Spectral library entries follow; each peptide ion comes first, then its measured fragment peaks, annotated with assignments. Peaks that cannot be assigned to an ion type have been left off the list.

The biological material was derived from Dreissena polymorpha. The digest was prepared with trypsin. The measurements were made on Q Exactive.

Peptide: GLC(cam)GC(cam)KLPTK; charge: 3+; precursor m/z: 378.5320
84.0813 36 Imm-K-NH3
86.0969 100 Imm-L/I
129.1023 42 y1-H2O
130.0863 20 y1-NH3
133.0428 18 Imm-C(cam)
143.1178 61 a2
147.1127 25 y1
171.1126 11 b2
190.0643 1 int(C(cam)G-CO)
199.1075 4 int(PT)
218.0584 5 int(C(cam)G)
230.1496 3 y2-H2O
248.1608 9 y2
289.1328 3 int(C(cam)K)
327.2009 3 y3-H2O
345.2132 20 y3
346.1523 1 int(GC(cam)K)
402.2264 4 y7^2
458.2964 4 y4
459.2373 3 int(GC(cam)KL)
473.7307 3 y8-NH3^2
482.2407 8 y8^2
506.1835 3 int(C(cam)GC(cam)K)
586.3911 3 y5
746.4232 1 y6
803.4387 1 y7
Confidence in the match: 0.99

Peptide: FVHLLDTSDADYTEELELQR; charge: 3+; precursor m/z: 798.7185
175.1197 49 y1
187.0715 10 int(DA)
203.1023 21 int(TE-CO)
213.0868 7 int(TE-H2O)
215.1384 4 int(EL-CO)
217.0814 4 int(DT)
219.1492 4 a2
223.1555 7 int(HL-CO)
231.0981 20 int(TE)
241.0809 8 int(EE-H2O)
243.1341 8 int(EL)
247.1077 9 int(YT-H2O)
251.1488 18 int(HL)
259.0915 9 int(EE)
265.1197 10 int(YT)
286.1511 17 y2-NH3
302.0973 9 int(DAD)
303.1770 30 y2
350.1328 8 int(ADY)
360.1392 10 int(TEE)
384.2027 63 b3
389.1303 10 int(SDAD)
399.2361 5 y3-NH3
416.2616 58 y3
469.2941 6 a4
479.2632 13 int(HLLD)
497.2889 40 b4
505.7505 4 b9-H2O^2
514.7559 11 b9^2
528.2809 8 y4-NH3
545.3042 84 y4
610.3728 29 b5
658.3889 73 y5
725.3998 27 b6
769.4203 11 y6-H2O
787.4304 79 y6
808.4310 8 b7-H2O
826.4511 19 b7
898.4651 16 y7-H2O
899.4538 9 y7-NH3
913.4813 8 b8
916.4745 100 y7
1017.5209 97 y8
1028.5078 33 b9
1099.5399 20 b10
1180.5793 26 y9
1196.5558 10 b11-H2O
1214.5688 64 b11
1277.5900 4 y10-H2O
1295.6034 18 y10
1349.6333 4 y11-NH3
1377.6368 18 b12
Confidence in the match: 0.99

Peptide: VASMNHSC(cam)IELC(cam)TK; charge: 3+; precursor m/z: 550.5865
129.1022 100 y1-H2O
130.0859 27 y1-NH3
133.0430 50 Imm-C(cam)
143.1177 68 a2
147.1126 36 y1
171.1123 48 b2
230.1487 9 a3
248.1592 38 y2
391.1666 5 y3-NH3
408.1898 45 y3
470.1807 6 int(SMNH)
521.2705 19 y4
565.2687 7 y9-H2O^2
650.3110 17 y5
740.3344 17 y12^2
766.8393 8 y13-H2O^2
775.8402 8 y13^2
923.4247 21 y7
1010.4654 36 y8
1147.5277 7 y9
Confidence in the match: 0.99

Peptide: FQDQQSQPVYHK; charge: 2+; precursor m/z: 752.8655
110.0714 19 Imm-H
120.0807 100 Imm-F
129.1020 44 y1-H2O
147.1128 13 y1
244.0919 19 int(QD)
259.1071 17 b2-NH3
266.1588 9 y2-H2O
276.1331 37 b2
284.1711 40 y2
301.1300 11 int(YH)
391.1614 11 b3
447.2329 19 y3
643.3552 78 y5
858.4357 30 y7
969.4769 11 y8-NH3
1229.5880 30 y10
Confidence in the match: 0.99